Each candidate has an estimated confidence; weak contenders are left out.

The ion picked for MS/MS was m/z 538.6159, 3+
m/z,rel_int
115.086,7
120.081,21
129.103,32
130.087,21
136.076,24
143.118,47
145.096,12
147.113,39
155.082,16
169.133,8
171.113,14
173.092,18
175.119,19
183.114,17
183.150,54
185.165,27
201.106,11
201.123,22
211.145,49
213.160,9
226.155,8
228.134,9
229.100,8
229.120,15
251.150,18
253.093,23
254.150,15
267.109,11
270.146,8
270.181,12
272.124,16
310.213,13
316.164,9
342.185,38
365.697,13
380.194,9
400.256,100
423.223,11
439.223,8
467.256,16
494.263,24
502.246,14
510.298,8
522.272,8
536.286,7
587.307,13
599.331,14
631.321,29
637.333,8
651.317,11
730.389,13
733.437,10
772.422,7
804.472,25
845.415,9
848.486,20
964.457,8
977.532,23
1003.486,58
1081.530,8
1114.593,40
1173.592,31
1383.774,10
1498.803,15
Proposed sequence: MPLVGIGTDVHAFEK
Est. probability: 99%
Runners-up: none
Precursor error: -1.5 ppm
Explained intensity: 34%
Bond coverage: 10 of 14
Species: Streptomyces rimosus
Annotation: 147.113 y1 +K | 423.223 y3 +FE | 494.263 y4 +A | 631.321 y5 +H | 316.164 y5++ | 730.389 y6 +V | 365.697 y6++ | 845.415 y7 +D | 1003.486 y9 +GT | 502.246 y9++ | 1173.592 y11 +GI | 229.100 b2 +MP | 342.185 b3 +L | 129.103 y1-H2O | 130.087 y1-NH3 | 201.106 a2 | 228.134 GIG internal | 270.181 LVG internal | 310.213 PLV internal | 120.081 F immonium

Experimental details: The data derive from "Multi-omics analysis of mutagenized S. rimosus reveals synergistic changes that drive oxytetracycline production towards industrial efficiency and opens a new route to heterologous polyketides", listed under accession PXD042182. Organism of origin: Streptomyces rimosus subsp. rimosus. Sample details: material: cells. Digestion enzyme: trypsin. Spectra from Q Exactive HF. The software merged each recognised isotope cluster into one peak at charge 1.